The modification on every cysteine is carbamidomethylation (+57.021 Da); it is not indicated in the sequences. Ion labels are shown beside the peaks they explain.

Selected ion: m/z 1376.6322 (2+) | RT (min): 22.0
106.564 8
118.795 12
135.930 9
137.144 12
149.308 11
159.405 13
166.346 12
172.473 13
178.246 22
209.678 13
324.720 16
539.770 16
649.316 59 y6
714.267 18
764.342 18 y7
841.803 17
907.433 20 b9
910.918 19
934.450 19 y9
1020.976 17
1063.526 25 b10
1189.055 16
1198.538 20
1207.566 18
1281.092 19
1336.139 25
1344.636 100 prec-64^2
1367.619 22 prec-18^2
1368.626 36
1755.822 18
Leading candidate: GAQEAHEAIRPTDM[+15.9949]SAHGIDGTSQEK
Assignment confidence: 0.60
Measured neutral mass: 2751.250 Da

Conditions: The sample under study is from Prevotella intermedia ATCC 25611 = DSM 20706. The sample: strain: ATCC 25611; medium: brain-heart infusion and tryptic soy broth with hemin, vitamin K and cysteine; time: 24 h growth. Enzyme used for proteolysis: trypsin. Acquisition was done on Orbitrap Fusion Lumos.